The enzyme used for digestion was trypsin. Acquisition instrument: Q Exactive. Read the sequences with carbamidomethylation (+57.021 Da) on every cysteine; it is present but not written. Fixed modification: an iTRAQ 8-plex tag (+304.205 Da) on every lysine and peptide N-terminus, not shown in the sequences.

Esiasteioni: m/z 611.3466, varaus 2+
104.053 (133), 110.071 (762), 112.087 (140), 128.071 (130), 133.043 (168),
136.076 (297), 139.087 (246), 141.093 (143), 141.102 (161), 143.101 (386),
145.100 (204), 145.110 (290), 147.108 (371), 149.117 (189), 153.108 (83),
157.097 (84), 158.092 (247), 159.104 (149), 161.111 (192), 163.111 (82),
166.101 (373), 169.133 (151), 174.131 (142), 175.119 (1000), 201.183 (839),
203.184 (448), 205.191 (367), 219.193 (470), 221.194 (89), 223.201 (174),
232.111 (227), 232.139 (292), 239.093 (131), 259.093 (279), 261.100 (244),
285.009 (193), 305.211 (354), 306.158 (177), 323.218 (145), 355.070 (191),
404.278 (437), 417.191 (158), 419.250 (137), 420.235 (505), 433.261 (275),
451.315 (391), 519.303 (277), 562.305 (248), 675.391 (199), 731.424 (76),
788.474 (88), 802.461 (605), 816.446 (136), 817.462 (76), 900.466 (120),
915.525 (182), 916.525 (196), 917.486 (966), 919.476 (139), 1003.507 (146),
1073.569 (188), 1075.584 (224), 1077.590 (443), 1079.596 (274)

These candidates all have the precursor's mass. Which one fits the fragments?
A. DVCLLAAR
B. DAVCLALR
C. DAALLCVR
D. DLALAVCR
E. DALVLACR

C.

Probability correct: 99%
Fragment ions:
immonium R-NH3 112.087
immonium C(cam) 133.043
y1-NH3 158.092
y1 175.119
tag ion 305.211
y3-NH3 417.191
b1 420.235
b3 562.305
b4 675.391
y6 731.424
b5 788.474
y7 802.461